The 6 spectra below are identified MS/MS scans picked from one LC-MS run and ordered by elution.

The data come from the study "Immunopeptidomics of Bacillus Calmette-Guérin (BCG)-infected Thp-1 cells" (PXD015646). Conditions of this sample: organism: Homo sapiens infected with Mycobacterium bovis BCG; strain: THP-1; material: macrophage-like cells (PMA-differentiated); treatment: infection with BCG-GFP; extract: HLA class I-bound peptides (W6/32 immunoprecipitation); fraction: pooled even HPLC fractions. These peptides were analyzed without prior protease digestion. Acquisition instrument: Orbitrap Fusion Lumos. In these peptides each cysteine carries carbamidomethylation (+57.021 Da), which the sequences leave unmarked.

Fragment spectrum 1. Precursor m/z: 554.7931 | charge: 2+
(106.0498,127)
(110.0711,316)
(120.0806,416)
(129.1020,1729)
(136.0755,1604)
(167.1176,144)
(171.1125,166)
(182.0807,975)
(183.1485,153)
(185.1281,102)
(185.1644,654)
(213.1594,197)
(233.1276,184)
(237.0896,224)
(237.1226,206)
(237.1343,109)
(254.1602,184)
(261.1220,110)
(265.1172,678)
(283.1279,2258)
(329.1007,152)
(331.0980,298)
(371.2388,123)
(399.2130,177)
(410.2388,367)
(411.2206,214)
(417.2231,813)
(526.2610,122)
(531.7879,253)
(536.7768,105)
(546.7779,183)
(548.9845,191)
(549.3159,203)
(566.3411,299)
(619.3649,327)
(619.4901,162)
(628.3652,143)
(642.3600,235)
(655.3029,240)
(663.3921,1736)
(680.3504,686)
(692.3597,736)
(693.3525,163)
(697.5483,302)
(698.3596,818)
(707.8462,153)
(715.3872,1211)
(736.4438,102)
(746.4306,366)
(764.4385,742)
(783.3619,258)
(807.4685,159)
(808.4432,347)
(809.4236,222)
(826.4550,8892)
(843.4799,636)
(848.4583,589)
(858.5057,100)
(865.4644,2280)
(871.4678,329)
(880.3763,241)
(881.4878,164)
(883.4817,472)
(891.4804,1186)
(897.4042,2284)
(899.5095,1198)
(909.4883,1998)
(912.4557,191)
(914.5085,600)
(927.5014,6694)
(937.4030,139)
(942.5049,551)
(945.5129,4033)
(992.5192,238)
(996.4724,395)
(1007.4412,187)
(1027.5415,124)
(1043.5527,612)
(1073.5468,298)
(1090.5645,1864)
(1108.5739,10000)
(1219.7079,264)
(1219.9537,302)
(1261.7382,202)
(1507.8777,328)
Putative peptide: YPRPPSKTY
Certainty: almost certain
Intensity explained: 65%
Ion assignments:
m/z 136.0755: imm(Y)
m/z 182.0807: y1
m/z 233.1276: a2
m/z 254.1602: PR internal
m/z 261.1220: b2
m/z 265.1172: y2-H2O
m/z 283.1279: y2
m/z 399.2130: b3-H2O
m/z 410.2388: PPSK internal
m/z 411.2206: y3
m/z 417.2231: b3
m/z 663.3921: PRPPSK internal
m/z 680.3504: b6-H2O
m/z 692.3597: y6
m/z 698.3596: b6
m/z 808.4432: b7-H2O
m/z 809.4236: b7-NH3
m/z 826.4550: b7
m/z 848.4583: y7
m/z 899.5095: a8
m/z 909.4883: b8-H2O
m/z 927.5014: b8
m/z 945.5129: y8
m/z 1108.5739: parent

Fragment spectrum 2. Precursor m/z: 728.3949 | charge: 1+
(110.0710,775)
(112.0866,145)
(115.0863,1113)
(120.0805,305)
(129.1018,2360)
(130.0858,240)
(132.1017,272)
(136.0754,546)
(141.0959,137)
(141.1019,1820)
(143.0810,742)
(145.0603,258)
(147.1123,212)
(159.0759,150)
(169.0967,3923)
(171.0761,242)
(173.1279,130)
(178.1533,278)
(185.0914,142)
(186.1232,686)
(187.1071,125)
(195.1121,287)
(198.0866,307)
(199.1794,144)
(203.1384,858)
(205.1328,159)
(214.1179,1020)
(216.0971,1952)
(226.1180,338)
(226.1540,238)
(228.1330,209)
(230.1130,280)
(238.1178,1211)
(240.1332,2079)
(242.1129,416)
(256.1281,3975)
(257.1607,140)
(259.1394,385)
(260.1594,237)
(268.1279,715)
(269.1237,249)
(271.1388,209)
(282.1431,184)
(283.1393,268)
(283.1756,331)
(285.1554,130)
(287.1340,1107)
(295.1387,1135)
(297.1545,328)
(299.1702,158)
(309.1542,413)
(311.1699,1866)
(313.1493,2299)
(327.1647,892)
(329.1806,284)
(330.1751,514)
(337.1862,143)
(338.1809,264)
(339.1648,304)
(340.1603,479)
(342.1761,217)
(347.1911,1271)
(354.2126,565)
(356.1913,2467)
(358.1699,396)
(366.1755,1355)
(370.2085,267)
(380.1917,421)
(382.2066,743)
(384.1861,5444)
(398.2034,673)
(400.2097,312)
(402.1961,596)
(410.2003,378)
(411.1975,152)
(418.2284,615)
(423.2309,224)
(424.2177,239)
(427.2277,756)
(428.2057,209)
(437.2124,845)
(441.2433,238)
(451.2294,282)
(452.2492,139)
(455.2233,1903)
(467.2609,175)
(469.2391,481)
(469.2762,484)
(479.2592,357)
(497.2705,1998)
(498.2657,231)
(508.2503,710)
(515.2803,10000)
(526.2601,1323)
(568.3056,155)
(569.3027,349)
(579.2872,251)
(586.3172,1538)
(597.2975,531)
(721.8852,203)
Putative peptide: AAAPASGAL
Certainty: almost certain
Intensity explained: 59%
Ion assignments:
m/z 115.0863: a2
m/z 132.1017: y1
m/z 143.0810: b2
m/z 186.1232: a3
m/z 198.0866: ASG-H2O internal
m/z 203.1384: y2
m/z 214.1179: b3
m/z 216.0971: ASG internal
m/z 238.1178: PAS-H2O internal
m/z 240.1332: AAP internal
m/z 256.1281: PAS internal
m/z 260.1594: y3
m/z 283.1756: a4
m/z 287.1340: ASGA internal
m/z 311.1699: b4
m/z 313.1493: PASG internal
m/z 327.1647: APAS internal
m/z 329.1806: y4-H2O
m/z 347.1911: y4
m/z 354.2126: a5
m/z 382.2066: b5
m/z 384.1861: PASGA internal
m/z 418.2284: y5
m/z 441.2433: a6
m/z 451.2294: b6-H2O
m/z 469.2391: b6
m/z 497.2705: y6-H2O
m/z 498.2657: a7
m/z 508.2503: b7-H2O
m/z 515.2803: y6
m/z 526.2601: b7
m/z 568.3056: y7-H2O
m/z 569.3027: a8
m/z 579.2872: b8-H2O
m/z 586.3172: y7
m/z 597.2975: b8

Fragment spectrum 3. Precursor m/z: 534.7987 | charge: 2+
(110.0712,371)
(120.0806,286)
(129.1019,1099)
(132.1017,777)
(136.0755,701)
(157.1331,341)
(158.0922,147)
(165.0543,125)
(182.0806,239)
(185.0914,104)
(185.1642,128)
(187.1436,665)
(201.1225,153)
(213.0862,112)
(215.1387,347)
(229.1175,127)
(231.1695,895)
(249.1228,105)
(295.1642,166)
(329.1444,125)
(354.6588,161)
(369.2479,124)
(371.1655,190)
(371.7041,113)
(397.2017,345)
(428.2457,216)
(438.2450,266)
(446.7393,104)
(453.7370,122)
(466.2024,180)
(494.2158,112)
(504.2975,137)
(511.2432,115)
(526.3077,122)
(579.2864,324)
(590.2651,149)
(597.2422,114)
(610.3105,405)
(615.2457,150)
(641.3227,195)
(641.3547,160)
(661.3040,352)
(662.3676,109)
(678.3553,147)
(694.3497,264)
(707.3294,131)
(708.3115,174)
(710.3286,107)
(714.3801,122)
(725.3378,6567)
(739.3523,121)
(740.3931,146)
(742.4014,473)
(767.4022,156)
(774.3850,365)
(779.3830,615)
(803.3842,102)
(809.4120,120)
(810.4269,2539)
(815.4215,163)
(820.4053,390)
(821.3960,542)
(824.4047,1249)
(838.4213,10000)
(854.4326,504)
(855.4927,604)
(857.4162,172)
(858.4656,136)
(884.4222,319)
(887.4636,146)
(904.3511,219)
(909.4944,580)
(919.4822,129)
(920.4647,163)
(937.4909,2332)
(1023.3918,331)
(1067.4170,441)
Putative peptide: KMHNVDIVL
Certainty: almost certain
Intensity explained: 65%
Ion assignments:
m/z 110.0712: imm(H)
m/z 132.1017: y1
m/z 201.1225: DI-CO internal
m/z 229.1175: DI internal
m/z 231.1695: y2
m/z 329.1444: NVD internal
m/z 354.6588: b6-NH3(2+)
m/z 397.2017: b3
m/z 466.2024: HNVD internal
m/z 494.2158: b4-NH3
m/z 511.2432: b4
m/z 610.3105: b5
m/z 707.3294: b6-H2O
m/z 708.3115: b6-NH3
m/z 725.3378: b6
m/z 810.4269: a7
m/z 820.4053: b7-H2O
m/z 821.3960: b7-NH3
m/z 838.4213: b7
m/z 909.4944: a8
m/z 919.4822: b8-H2O
m/z 920.4647: b8-NH3
m/z 937.4909: b8

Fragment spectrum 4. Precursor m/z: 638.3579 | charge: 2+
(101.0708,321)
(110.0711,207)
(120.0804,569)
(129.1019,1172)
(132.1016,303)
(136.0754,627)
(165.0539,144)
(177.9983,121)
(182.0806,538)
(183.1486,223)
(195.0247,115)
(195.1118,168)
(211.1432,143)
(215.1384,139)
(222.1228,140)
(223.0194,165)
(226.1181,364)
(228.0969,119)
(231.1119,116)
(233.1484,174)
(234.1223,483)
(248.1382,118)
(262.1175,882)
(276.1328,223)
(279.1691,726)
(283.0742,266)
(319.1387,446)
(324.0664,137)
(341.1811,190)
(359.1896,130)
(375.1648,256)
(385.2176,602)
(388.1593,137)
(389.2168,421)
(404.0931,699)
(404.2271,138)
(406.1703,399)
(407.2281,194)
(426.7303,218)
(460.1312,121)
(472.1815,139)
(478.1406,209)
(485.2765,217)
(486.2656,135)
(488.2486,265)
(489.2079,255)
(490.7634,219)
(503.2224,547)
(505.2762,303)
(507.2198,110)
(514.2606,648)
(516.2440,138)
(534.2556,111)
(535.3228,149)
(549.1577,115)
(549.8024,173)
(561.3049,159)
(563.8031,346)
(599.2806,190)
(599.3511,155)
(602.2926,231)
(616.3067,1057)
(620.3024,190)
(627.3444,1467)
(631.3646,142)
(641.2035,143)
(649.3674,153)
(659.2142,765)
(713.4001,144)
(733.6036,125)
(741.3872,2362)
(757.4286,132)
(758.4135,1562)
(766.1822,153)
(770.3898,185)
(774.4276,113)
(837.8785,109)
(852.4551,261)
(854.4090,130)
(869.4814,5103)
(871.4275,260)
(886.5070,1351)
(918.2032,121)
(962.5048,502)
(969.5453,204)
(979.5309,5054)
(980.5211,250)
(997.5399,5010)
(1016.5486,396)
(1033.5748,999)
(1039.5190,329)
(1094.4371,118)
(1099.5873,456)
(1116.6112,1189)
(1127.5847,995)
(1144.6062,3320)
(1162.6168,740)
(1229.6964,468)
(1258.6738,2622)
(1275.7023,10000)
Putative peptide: RLDEINKQFL
Certainty: almost certain
Intensity explained: 62%
Ion assignments:
m/z 101.0708: imm(Q)
m/z 120.0804: imm(F)
m/z 132.1016: y1
m/z 248.1382: QF-CO internal
m/z 276.1328: QF internal
m/z 279.1691: y2
m/z 385.2176: b3
m/z 389.2168: y3-H2O
m/z 404.2271: KQF internal
m/z 407.2281: y3
m/z 426.7303: b7-NH3(2+)
m/z 486.2656: a4
m/z 490.7634: b8-NH3(2+)
m/z 514.2606: b4
m/z 535.3228: y4
m/z 563.8031: b9-H2O(2+)
m/z 599.3511: a5
m/z 627.3444: b5
m/z 649.3674: y5
m/z 741.3872: b6
m/z 852.4551: b7-NH3
m/z 869.4814: b7
m/z 969.5453: a8
m/z 979.5309: b8-H2O
m/z 980.5211: b8-NH3
m/z 997.5399: b8
m/z 1116.6112: a9
m/z 1127.5847: b9-NH3
m/z 1144.6062: b9
m/z 1275.7023: parent

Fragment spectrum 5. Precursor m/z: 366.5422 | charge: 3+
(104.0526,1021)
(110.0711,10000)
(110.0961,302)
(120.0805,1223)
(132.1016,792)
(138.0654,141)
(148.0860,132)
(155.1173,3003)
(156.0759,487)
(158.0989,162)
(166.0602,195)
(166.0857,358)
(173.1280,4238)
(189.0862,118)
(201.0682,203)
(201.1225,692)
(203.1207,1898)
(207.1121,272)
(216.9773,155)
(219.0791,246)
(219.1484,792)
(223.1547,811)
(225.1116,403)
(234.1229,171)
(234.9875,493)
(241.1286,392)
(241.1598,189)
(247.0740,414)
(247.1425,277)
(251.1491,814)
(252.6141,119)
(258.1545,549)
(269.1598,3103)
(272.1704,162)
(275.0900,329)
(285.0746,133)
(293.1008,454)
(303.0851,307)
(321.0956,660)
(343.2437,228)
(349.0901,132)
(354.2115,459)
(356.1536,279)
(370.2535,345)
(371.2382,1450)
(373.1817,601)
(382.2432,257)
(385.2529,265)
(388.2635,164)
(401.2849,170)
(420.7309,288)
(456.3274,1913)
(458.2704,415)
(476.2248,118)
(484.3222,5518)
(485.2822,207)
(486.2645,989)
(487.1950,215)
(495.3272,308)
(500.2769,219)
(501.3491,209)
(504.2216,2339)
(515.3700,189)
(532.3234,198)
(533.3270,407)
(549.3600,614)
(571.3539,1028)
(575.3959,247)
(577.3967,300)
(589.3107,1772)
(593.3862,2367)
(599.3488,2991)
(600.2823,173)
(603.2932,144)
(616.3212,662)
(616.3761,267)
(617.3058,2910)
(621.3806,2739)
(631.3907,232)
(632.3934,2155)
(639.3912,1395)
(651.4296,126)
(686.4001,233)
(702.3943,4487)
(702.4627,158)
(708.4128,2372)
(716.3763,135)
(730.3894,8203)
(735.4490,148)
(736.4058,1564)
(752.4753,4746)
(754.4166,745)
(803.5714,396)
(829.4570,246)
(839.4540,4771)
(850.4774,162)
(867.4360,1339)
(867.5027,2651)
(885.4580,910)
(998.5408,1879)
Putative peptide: VMDTRILHI
Certainty: almost certain
Intensity explained: 36%
Ion assignments:
m/z 104.0526: imm(M)
m/z 110.0711: imm(H)
m/z 132.1016: y1
m/z 203.1207: a2
m/z 251.1491: y2-H2O
m/z 269.1598: y2
m/z 371.2382: TRI internal
m/z 373.1817: DTR internal
m/z 382.2432: y3
m/z 484.3222: TRIL internal
m/z 486.2645: DTRI internal
m/z 495.3272: y4
m/z 504.2216: MDTR internal
m/z 603.2932: b5
m/z 651.4296: y5
m/z 716.3763: b6
m/z 735.4490: y6-NH3
m/z 752.4753: y6
m/z 829.4570: b7
m/z 850.4774: y7-NH3
m/z 867.5027: y7
m/z 998.5408: y8

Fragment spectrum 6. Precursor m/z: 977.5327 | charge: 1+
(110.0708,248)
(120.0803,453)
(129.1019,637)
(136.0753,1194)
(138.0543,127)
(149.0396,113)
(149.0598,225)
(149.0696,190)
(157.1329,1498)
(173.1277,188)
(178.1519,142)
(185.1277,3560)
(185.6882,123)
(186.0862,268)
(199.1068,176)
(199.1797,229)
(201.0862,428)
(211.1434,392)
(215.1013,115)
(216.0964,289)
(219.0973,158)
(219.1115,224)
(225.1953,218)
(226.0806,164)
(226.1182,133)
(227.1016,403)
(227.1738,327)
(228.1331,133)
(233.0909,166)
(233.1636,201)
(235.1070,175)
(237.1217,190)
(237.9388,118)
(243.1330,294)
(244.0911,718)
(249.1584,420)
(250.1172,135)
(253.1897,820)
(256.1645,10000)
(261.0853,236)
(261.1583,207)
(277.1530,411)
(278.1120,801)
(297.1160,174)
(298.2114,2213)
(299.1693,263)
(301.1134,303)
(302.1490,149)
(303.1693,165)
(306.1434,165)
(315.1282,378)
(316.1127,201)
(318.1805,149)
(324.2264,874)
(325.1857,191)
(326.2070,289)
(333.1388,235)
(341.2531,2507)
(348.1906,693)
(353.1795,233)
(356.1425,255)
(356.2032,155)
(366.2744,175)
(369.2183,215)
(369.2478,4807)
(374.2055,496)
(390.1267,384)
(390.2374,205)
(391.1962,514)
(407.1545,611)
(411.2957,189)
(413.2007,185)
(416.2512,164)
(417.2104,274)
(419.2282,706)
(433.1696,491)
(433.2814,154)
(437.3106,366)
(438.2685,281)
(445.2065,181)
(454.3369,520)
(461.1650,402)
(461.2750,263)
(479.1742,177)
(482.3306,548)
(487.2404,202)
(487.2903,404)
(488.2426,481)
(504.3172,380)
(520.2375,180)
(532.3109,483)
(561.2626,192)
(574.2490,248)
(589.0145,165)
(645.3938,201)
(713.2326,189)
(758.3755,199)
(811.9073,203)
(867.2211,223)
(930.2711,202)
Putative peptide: ALALIYNEA
Certainty: almost certain
Intensity explained: 64%
Ion assignments:
m/z 136.0753: imm(Y)
m/z 157.1329: a2
m/z 185.1277: b2
m/z 199.1797: LI-CO internal
m/z 201.0862: y2-H2O
m/z 216.0964: NE-CO internal
m/z 219.0973: y2
m/z 226.0806: NE-H2O internal
m/z 227.1738: LI internal
m/z 244.0911: NE internal
m/z 249.1584: IY-CO internal
m/z 250.1172: YN-CO internal
m/z 256.1645: b3
m/z 277.1530: IY internal
m/z 278.1120: YN internal
m/z 298.2114: LAL internal
m/z 315.1282: y3-H2O
m/z 333.1388: y3
m/z 341.2531: a4
m/z 369.2478: b4
m/z 390.2374: LIY internal
m/z 391.1962: IYN internal
m/z 407.1545: YNE internal
m/z 411.2957: LALI internal
m/z 454.3369: a5
m/z 461.2750: ALIY internal
m/z 479.1742: y4-NH3
m/z 482.3306: b5
m/z 520.2375: IYNE internal
m/z 645.3938: b6